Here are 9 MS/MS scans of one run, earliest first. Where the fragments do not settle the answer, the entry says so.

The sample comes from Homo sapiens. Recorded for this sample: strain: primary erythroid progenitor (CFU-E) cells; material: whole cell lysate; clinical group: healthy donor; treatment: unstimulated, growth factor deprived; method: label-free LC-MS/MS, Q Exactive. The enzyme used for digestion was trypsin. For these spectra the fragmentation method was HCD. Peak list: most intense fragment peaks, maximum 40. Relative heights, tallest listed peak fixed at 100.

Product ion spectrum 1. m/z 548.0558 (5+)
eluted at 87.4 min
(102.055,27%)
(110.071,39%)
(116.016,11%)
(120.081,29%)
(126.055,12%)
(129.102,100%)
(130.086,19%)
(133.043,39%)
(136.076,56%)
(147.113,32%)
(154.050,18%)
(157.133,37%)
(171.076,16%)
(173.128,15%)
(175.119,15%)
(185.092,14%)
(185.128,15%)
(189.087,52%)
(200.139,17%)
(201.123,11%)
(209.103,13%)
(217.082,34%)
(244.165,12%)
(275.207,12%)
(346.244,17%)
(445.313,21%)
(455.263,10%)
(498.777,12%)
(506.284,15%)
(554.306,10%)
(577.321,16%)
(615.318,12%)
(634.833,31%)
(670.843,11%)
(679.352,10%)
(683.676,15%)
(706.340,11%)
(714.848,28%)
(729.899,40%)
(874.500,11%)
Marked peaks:
| m/z | ion |
|---|---|
| 147.113 | y1+ +K |
| 275.207 | y2+ +K |
| 346.244 | y3+ +A |
| 445.313 | y4+ +V |
| 874.500 | y8+ |
| 506.284 | y9++ +H |
| 577.321 | y11++ +AA |
| 634.833 | y12++ +D |
| 714.848 | y13++ +C[+57.0215] |
| 217.082 | b2+ +SE |
| 129.102 | y1-H2O+ |
| 130.086 | y1-NH3+ |
| 706.340 | y13-NH3++ |
| 189.087 | a2+ |
| 173.128 | int(SL-CO) |
| 200.139 | int(AK) |
| 201.123 | int(SL) |
| 209.103 | int(AH) |
| 102.055 | imm E |
| 110.071 | imm H |
| 133.043 | imm C(cam) |
| 136.076 | imm Y |
Proposed sequence: SEMEM[+15.9949]AHLYSLC[+57.0215]DAAHAQTEVAKK
Confidence: 45%
Other candidates: SEM[+15.9949]EMAHLYSLC[+57.0215]DAAHAQTEVAKK, probability 45%
Neutral mass: 2735.243 Da

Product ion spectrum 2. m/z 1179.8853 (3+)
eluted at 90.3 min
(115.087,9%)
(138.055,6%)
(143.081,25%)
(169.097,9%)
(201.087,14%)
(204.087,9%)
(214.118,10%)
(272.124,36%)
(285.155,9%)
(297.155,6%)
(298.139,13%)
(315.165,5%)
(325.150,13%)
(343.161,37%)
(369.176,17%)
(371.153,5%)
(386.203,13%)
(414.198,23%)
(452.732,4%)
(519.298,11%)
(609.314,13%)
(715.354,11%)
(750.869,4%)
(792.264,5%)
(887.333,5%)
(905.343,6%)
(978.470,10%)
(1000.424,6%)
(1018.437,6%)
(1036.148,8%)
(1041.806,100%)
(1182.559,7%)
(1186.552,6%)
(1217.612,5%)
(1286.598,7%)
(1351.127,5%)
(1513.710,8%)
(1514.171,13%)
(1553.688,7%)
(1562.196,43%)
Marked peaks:
| m/z | ion |
|---|---|
| 519.298 | y4+ |
| 452.732 | y8++ |
| 1217.612 | y11+ +ALE |
| 609.314 | y11++ |
| 715.354 | y13++ +PD |
| 750.869 | y14++ +A |
| 978.470 | y18++ |
| 1186.552 | y22++ |
| 1513.710 | y28++ |
| 143.081 | b2+ +AA |
| 272.124 | b3+ +E |
| 343.161 | b4+ +A |
| 414.198 | b5+ +A |
| 325.150 | b4-H2O+ |
| 115.087 | a2+ |
| 315.165 | a4+ |
| 386.203 | a5+ |
| 169.097 | int(AP) |
| 201.087 | int(AE) |
| 297.155 | int(QAP) |
| 369.176 | int(EAAP) |
Proposed sequence: AAEAAPPTQEAQGETEPTEQAPDALEQAADTSRR as its M+1 isotope
Confidence: 65%
Other candidates: AAEAAPPTQEAQ[+0.9840]GETEPTEQAPDALEQAADTSRR, probability 25%
Neutral mass: 3536.634 Da (M+1 peak)

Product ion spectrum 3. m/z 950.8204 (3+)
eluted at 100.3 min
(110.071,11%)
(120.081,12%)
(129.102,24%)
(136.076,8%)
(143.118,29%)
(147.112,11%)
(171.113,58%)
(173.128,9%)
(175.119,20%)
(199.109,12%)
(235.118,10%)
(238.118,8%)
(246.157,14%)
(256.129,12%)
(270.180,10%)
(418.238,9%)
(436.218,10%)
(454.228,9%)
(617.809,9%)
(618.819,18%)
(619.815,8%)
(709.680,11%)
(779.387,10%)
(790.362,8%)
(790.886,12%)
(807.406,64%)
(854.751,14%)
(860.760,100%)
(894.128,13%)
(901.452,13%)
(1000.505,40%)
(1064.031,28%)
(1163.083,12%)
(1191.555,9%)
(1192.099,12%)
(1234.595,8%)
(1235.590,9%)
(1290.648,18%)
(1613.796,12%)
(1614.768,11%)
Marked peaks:
| m/z | ion |
|---|---|
| 175.119 | y1+ +R |
| 246.157 | y2+ +A |
| 790.362 | y7+ |
| 1000.505 | y9+ +PL |
| 1234.595 | y11+ +PH |
| 617.809 | y11++ |
| 1613.796 | y16+ |
| 807.406 | y16++ |
| 901.452 | y18++ +ST |
| 1064.031 | y21++ +PLD |
| 1163.083 | y23++ +PT |
| 1290.648 | y26++ +PTG |
| 860.760 | y26+++ |
| 171.113 | b2+ +VA |
| 270.180 | b3+ +V |
| 143.118 | a2+ |
| 199.109 | int(PT) |
| 235.118 | int(PH) |
| 238.118 | int(PTG-H2O) |
| 256.129 | int(PTG) |
| 454.228 | int(PTGPT) |
| 110.071 | imm H |
| 1235.590 | y11+ isotope |
Proposed sequence: VAVPTGPTPLDSTPPGGAPHPLTGQEEAR as its M+1 isotope
Confidence: 90%
Other candidates: none
PTMs: none; Formula: C124H197N35O42; Calculated monoisotopic mass: 2848.4355 Da; Bond coverage: 11 of 28; Neutral mass: 2849.439 Da (M+1 peak)

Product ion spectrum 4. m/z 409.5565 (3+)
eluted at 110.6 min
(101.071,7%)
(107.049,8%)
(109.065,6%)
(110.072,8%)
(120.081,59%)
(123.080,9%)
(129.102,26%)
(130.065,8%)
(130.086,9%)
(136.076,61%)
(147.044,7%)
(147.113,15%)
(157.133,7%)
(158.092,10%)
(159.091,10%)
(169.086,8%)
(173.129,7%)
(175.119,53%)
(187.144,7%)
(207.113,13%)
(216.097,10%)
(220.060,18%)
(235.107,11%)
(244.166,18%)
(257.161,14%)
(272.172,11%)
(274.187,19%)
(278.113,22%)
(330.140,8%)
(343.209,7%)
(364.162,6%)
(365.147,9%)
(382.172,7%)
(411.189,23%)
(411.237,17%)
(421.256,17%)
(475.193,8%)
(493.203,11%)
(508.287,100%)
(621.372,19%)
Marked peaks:
| m/z | ion |
|---|---|
| 175.119 | y1+ +R |
| 274.187 | y2+ +V |
| 421.256 | y3+ +F |
| 508.287 | y4+ +S |
| 621.372 | y5+ +L |
| 278.113 | b2+ +YN |
| 365.147 | b3+ +S |
| 493.203 | b4+ +Q |
| 158.092 | y1-NH3+ |
| 257.161 | y2-NH3+ |
| 475.193 | b4-H2O+ |
| 207.113 | int(SF-CO) |
| 216.097 | int(SQ) |
| 235.107 | int(SF) |
| 330.140 | int(NSQ) |
| 101.071 | imm Q |
| 120.081 | imm F |
| 136.076 | imm Y |
Proposed sequence: YNSQLLSFVR
Confidence: 99%
Other candidates: none
PTMs: none; Formula: C56H87N15O16; Calculated monoisotopic mass: 1225.6455 Da; Bond coverage: 8 of 9; Neutral mass: 1225.648 Da

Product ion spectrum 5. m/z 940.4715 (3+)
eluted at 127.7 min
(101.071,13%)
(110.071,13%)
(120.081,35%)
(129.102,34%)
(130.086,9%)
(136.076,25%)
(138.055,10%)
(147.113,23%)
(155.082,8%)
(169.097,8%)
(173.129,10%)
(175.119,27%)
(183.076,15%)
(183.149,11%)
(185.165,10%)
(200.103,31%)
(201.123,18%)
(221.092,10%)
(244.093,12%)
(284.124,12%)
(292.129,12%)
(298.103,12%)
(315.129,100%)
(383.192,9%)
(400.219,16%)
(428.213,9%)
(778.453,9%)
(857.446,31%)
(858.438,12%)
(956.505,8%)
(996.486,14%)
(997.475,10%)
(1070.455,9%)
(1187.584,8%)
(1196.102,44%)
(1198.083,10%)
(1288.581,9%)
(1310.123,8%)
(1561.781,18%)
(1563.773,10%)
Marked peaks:
| m/z | ion |
|---|---|
| 175.119 | y1+ +R |
| 857.446 | y8+ |
| 956.505 | y9+ +V |
| 1561.781 | y14+ |
| 1196.102 | y22++ |
| 200.103 | b2+ +AQ |
| 315.129 | b3+ +D |
| 428.213 | b4+ +L |
| 996.486 | y18-NH3++ |
| 1187.584 | y22-NH3++ |
| 183.076 | b2-NH3+ |
| 298.103 | b3-NH3+ |
| 400.219 | a4+ |
| 169.097 | int(PA) |
| 173.129 | int(LS-CO) |
| 201.123 | int(LS) |
| 244.093 | int(QD) |
| 284.124 | int(PAD) |
| 383.192 | int(PADV) |
| 101.071 | imm Q |
| 110.071 | imm H |
| 120.081 | imm F |
Proposed sequence: AQDLPADVQTAFPHELEVPALSEGQR as its M+1 isotope
Confidence: 90%
Other candidates: none
PTMs: none; Formula: C123H192N34O42; Calculated monoisotopic mass: 2817.3933 Da; Bond coverage: 7 of 25; Neutral mass: 2818.393 Da (M+1 peak)

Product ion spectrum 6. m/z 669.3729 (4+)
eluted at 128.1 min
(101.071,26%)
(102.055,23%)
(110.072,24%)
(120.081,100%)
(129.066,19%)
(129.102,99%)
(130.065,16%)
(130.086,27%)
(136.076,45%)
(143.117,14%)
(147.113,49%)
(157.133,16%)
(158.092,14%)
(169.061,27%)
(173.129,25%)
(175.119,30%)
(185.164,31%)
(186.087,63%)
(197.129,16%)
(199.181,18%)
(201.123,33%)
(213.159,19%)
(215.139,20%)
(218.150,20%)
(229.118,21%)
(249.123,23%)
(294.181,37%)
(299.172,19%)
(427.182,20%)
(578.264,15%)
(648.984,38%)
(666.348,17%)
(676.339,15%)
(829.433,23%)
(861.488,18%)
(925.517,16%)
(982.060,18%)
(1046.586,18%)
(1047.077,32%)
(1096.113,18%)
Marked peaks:
| m/z | ion |
|---|---|
| 147.113 | y1+ +K |
| 294.181 | y2+ +F |
| 861.488 | y14++ |
| 925.517 | y15++ +Q |
| 982.060 | y16++ +L |
| 1046.586 | y17++ +E |
| 1096.113 | y18++ +V |
| 186.087 | b2+ +GQ |
| 129.102 | y1-H2O+ |
| 130.086 | y1-NH3+ |
| 169.061 | b2-NH3+ |
| 158.092 | a2+ |
| 185.164 | int(LV-CO) |
| 201.123 | int(VE-CO) |
| 213.159 | int(LV) |
| 229.118 | int(VE) |
| 299.172 | int(NAL) |
| 101.071 | imm Q |
| 102.055 | imm E |
| 120.081 | imm F |
| 136.076 | imm Y |
Proposed sequence: GQNALVELQTQRPIALELYKDFK
Confidence: 90%
Other candidates: none
PTMs: none; Formula: C121H196N32O36; Calculated monoisotopic mass: 2673.4490 Da; Bond coverage: 8 of 22; Neutral mass: 2673.462 Da

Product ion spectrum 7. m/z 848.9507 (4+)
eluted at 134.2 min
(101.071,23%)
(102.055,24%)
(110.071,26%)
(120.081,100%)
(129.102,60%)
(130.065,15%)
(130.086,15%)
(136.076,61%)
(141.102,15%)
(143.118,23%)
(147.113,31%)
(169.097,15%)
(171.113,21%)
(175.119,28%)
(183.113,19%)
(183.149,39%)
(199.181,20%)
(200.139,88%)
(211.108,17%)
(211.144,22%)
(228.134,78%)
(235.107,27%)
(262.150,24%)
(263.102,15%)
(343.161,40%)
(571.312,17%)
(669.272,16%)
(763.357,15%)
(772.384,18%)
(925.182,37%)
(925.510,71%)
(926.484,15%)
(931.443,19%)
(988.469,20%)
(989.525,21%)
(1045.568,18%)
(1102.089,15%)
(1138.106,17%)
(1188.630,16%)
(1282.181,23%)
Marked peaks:
| m/z | ion |
|---|---|
| 147.113 | y1+ +K |
| 772.384 | y7+ |
| 1045.568 | y19++ |
| 1282.181 | y24++ |
| 925.182 | y26+++ +PL |
| 228.134 | b2+ +NL |
| 343.161 | b3+ +D |
| 129.102 | y1-H2O+ |
| 130.086 | y1-NH3+ |
| 211.108 | b2-NH3+ |
| 200.139 | a2+ |
| 141.102 | int(PA-CO) |
| 169.097 | int(PA) |
| 183.149 | int(PL-CO) |
| 211.144 | int(PL) |
| 235.107 | int(DF-CO) |
| 263.102 | int(DF) |
| 571.312 | int(PLSTTA) |
| 101.071 | imm Q |
| 102.055 | imm E |
| 120.081 | imm F |
| 925.510 | y26+++ isotope |
Proposed sequence: NLDFEPLSTTALILEDRPANLPAKPAEEAQK as its M+1 isotope
Confidence: 90%
Other candidates: none
PTMs: none; Formula: C150H243N39O50; Calculated monoisotopic mass: 3390.7671 Da; Bond coverage: 7 of 30; Neutral mass: 3391.774 Da (M+1 peak)

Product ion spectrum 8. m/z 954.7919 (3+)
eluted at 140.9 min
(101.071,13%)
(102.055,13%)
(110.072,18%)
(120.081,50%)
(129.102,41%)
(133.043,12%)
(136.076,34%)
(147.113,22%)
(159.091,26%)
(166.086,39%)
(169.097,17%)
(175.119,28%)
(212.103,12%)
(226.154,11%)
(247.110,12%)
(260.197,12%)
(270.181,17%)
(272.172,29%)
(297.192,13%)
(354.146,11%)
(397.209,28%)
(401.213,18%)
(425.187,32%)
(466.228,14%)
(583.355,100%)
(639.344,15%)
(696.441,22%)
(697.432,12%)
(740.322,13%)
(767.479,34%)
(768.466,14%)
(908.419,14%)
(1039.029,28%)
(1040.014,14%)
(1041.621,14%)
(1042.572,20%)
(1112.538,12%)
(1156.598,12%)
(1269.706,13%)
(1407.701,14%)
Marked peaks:
| m/z | ion |
|---|---|
| 175.119 | y1+ +R |
| 272.172 | y2+ +P |
| 583.355 | y5+ +PTL |
| 696.441 | y6+ +L |
| 767.479 | y7+ +A |
| 1042.572 | y10+ +SGM |
| 270.181 | b3+ +VGL |
| 129.102 | a2+ |
| 101.071 | imm Q |
| 102.055 | imm E |
| 110.072 | imm H |
| 120.081 | imm F |
Proposed sequence: VGLFAEMTHFQAEEDGGSGMALPTLPR as its M+1 isotope
Confidence: 85%
Other candidates: none
PTMs: none; Formula: C125H193N33O40S2; Calculated monoisotopic mass: 2860.3524 Da; Bond coverage: 7 of 26; Neutral mass: 2861.354 Da (M+1 peak)

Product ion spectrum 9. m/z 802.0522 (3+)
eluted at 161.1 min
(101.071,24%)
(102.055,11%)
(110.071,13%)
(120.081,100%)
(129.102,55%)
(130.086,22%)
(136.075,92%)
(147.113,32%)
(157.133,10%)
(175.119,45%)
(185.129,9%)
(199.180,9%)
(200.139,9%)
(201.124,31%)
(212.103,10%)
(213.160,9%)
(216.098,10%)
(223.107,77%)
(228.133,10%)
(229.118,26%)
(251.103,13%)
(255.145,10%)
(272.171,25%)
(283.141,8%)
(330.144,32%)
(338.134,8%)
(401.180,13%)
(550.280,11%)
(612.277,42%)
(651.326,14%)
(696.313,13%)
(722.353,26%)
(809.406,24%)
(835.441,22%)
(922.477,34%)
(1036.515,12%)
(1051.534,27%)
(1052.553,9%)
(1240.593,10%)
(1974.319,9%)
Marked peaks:
| m/z | ion |
|---|---|
| 175.119 | y1+ +R |
| 272.171 | y2+ +P |
| 550.280 | y4+ +MF |
| 651.326 | y5+ +T |
| 722.353 | y6+ +A |
| 835.441 | y7+ +L |
| 922.477 | y8+ +S |
| 330.144 | b3+ +[-17.0265]-QFA |
| 401.180 | b4+ +A |
| 255.145 | y2-NH3+ |
| 1051.534 | y9-H2O+ |
| 612.277 | b6-H2O+ |
| 157.133 | int(LA-CO) |
| 185.129 | int(LA) |
| 201.124 | int(TV) |
| 216.098 | int(NT) |
| 101.071 | imm Q |
| 120.081 | imm F |
| 136.075 | imm Y |
Proposed sequence: [-17.0265]-QFAAQTVGNTYGNFSLATMFPR
Confidence: 90%
Other candidates: none
PTMs: cyclisation to pyroglutamate on the N-terminus; Formula: C109H158N28O32S; Calculated monoisotopic mass: 2403.1318 Da; Bond coverage: 9 of 21; Neutral mass: 2403.135 Da